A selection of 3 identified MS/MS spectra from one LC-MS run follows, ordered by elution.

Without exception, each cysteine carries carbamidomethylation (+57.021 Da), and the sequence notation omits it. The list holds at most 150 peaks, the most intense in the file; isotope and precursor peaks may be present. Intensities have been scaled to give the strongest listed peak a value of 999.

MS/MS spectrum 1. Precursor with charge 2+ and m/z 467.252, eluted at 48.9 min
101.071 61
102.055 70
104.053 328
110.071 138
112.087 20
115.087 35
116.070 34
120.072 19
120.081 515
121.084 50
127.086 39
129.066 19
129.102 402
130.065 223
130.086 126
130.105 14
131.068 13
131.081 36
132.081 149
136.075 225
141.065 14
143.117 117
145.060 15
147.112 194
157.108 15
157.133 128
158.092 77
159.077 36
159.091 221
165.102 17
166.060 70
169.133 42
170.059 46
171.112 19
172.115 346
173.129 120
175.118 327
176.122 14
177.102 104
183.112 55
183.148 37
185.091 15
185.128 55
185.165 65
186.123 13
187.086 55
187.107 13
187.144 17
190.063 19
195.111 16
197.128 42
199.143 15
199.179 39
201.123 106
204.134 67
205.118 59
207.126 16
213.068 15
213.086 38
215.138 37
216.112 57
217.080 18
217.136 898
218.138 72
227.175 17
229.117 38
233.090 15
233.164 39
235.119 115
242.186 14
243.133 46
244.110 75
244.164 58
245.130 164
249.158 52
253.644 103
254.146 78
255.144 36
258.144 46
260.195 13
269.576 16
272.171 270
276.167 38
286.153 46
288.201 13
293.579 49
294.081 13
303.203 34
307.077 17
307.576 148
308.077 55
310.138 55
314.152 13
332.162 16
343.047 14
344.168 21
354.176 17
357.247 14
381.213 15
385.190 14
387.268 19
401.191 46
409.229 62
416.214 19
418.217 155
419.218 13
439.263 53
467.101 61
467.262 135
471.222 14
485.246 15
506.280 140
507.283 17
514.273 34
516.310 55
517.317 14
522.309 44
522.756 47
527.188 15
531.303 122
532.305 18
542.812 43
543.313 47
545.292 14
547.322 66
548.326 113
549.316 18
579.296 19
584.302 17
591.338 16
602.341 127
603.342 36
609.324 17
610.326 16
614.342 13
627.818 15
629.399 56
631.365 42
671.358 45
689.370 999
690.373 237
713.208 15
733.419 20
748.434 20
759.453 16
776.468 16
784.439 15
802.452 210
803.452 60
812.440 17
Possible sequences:
- MLSALGWR (prob. 99%)
Theoretical neutral mass: 932.4902 Da
Measured neutral mass: 932.489 Da
Stretches of unproven order: G6-W7
Peak annotations:
175.12  y1
418.22  y3
531.30  y4
602.34  y5
689.37  y6
802.45  y7
245.13  b2
332.16  b3
157.11  y1-H2O
158.09  y1-NH3
344.17  y2-NH3
401.19  y3-NH3
514.27  y4-NH3
671.36  y6-H2O
784.44  y7-H2O
314.15  b3-H2O
385.19  b4-H2O
217.14  a2
104.05  immonium M
112.09  immonium R-NH3
159.09  immonium W
176.12  y1 isotope
218.14  a2 isotope
419.22  y3 isotope
532.31  y4 isotope
603.34  y5 isotope
690.37  y6 isotope
803.45  y7 isotope

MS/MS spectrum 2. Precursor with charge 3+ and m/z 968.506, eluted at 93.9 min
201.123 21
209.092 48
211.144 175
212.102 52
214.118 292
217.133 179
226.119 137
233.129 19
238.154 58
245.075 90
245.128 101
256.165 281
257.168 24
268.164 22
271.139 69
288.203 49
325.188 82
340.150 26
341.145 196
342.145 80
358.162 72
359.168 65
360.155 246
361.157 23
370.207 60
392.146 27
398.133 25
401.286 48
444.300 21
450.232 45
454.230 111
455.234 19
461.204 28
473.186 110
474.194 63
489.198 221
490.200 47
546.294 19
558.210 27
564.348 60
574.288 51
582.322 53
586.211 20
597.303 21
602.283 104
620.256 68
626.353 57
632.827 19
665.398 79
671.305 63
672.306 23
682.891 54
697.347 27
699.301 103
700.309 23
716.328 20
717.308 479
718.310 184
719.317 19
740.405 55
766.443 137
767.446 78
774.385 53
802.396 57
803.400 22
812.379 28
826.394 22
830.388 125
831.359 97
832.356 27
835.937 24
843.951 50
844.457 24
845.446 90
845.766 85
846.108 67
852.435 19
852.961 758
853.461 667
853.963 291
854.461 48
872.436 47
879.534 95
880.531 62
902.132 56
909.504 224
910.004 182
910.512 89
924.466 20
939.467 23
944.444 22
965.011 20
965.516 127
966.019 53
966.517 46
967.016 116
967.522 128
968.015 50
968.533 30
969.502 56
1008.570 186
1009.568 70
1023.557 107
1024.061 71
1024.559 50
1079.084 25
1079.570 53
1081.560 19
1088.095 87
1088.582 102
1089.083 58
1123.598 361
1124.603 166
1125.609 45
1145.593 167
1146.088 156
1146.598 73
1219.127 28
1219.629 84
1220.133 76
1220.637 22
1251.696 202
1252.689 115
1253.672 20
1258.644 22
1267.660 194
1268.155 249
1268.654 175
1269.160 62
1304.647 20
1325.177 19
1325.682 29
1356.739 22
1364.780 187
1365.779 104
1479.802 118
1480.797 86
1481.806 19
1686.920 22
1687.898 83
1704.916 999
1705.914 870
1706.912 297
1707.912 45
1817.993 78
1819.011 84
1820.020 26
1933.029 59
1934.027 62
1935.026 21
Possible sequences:
- GVVNPFDELDIPQDLKDELTTYILR (prob. 99%)
Theoretical neutral mass: 2902.4964 Da
Measured neutral mass: 2902.496 Da
Stretches of unproven order: G1-V3, D7-E8, P12-Q13, L24-R25
Peak annotations:
288.20  y2
401.29  y3
564.35  y4
665.40  y5
766.44  y6
879.53  y7
1008.57  y8
1123.60  y9
1251.70  y10
626.35  y10++
1364.78  y11
682.89  y11++
1479.80  y12
740.41  y12++
1704.92  y14
852.96  y14++
1817.99  y15
909.50  y15++
1933.03  y16
1023.56  y17++
1145.59  y19++
1219.13  y20++
1267.66  y21++
256.17  b3
370.21  b4
1686.92  y14-H2O
1687.90  y14-NH3
843.95  y14-H2O++
1079.08  y18-H2O++
1079.57  y18-NH3++
1258.64  y21-H2O++
238.15  b3-H2O
450.23  b5-NH3
597.30  b6-NH3
939.47  b17-H2O++
211.14  int(IP)
212.10  int(NP)
214.12  int(VN)
217.13  int(PF-CO)
226.12  int(PQ)
245.08  int(DE)
245.13  int(PF)
340.15  int(DEL-H2O)
341.15  int(PQD)
358.16  int(DEL)
360.16  int(PFD)
392.15  int(FDE)
454.23  int(DIPQ)
473.19  int(DELD)
489.20  int(PFDE)
582.32  int(PQDLK)
602.28  int(PFDEL)
697.35  int(PQDLKD)
717.31  int(PFDELD)
257.17  b3 isotope
342.15  int(PQD) isotope
361.16  int(PFD) isotope
455.23  int(DIPQ) isotope
474.19  int(DELD) isotope
490.20  int(PFDE) isotope
718.31  int(PFDELD) isotope
719.32  int(PFDELD) 2nd isotope
767.45  y6 isotope
844.46  y14-H2O++ isotope
853.46  y14++ isotope
853.96  y14++ 2nd isotope
854.46  y14++ 3rd isotope
880.53  y7 isotope
910.00  y15++ isotope
910.51  y15++ 2nd isotope
1009.57  y8 isotope
1024.06  y17++ isotope
1024.56  y17++ 2nd isotope
1124.60  y9 isotope
1125.61  y9 2nd isotope
1146.09  y19++ isotope
1146.60  y19++ 2nd isotope
1252.69  y10 isotope
1268.16  y21++ isotope
1268.65  y21++ 2nd isotope
1269.16  y21++ 3rd isotope
1365.78  y11 isotope
1480.80  y12 isotope
1481.81  y12 2nd isotope
1705.91  y14 isotope
1706.91  y14 2nd isotope
1707.91  y14 3rd isotope
1819.01  y15 isotope
1820.02  y15 2nd isotope
1934.03  y16 isotope
1935.03  y16 2nd isotope

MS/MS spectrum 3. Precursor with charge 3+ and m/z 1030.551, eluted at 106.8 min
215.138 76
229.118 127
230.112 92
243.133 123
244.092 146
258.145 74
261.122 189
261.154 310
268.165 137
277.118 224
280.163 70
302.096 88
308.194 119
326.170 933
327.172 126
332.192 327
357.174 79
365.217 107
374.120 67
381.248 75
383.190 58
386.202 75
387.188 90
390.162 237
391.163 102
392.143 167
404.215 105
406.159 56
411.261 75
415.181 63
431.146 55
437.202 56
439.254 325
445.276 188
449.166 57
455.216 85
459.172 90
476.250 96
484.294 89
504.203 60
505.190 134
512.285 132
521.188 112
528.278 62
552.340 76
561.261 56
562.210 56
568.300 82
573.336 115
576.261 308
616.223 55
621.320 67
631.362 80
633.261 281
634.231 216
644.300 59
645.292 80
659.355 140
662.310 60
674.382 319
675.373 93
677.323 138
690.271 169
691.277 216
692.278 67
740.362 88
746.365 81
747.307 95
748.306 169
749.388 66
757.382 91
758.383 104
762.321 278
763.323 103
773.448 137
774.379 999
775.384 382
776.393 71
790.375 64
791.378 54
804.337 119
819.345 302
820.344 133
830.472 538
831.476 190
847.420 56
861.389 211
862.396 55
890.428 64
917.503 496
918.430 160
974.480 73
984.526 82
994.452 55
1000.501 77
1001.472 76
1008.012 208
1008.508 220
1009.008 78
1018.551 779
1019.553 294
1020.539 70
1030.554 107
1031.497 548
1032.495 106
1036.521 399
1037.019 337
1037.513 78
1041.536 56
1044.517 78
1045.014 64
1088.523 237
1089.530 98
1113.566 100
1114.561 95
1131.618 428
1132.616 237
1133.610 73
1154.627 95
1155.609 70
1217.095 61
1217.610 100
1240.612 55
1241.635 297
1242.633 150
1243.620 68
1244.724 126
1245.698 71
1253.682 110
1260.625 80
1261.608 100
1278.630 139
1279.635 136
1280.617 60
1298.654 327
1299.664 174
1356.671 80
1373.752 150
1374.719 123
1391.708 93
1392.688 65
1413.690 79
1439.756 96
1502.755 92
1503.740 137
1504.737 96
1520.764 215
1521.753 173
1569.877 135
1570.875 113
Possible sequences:
- LGNFETIDQLFLEPVEILTSGVTQIAGGK (prob. 99%)
Theoretical neutral mass: 3088.6332 Da
Measured neutral mass: 3088.631 Da
Stretches of unproven order: L1-E5, I7-D8, Q9-F11, P14-V15, G27-K29
Peak annotations:
261.15  y3
332.19  y4
445.28  y5
573.34  y6
674.38  y7
773.45  y8
830.47  y9
917.50  y10
1018.55  y11
1131.62  y12
1244.72  y13
1373.75  y14
1569.88  y16
561.26  b5
662.31  b6
890.43  b8
1278.63  b11
1391.71  b12
1520.76  b13
644.30  b6-H2O
645.29  b6-NH3
757.38  b7-H2O
758.38  b7-NH3
1001.47  b9-NH3
1113.57  b10-H2O
1260.63  b11-H2O
1261.61  b11-NH3
1502.76  b13-H2O
1503.74  b13-NH3
1030.55  prec+++
258.15  int(GVT)
326.17  int(EPV)
357.17  int(IDQ)
386.20  int(GVTQ)
391.16  int(NFE)
439.25  int(LEPV)
455.22  int(EPVE)
552.34  int(PVEIL)
327.17  int(EPV) isotope
831.48  y9 isotope
1019.55  y11 isotope
1114.56  b10-H2O isotope
1132.62  y12 isotope
1133.61  y12 2nd isotope
1279.64  b11 isotope
1504.74  b13-NH3 isotope
1570.88  y16 isotope

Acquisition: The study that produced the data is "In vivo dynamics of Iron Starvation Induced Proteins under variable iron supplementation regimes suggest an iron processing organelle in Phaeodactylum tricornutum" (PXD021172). Biological source: Phaeodactylum tricornutum. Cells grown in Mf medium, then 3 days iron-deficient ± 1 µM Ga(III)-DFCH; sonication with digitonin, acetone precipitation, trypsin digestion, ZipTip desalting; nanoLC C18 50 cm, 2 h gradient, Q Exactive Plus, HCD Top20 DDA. Sample details: material: cells. Proteolysis: trypsin. The mass spectrometer used for acquisition was Q Exactive Plus.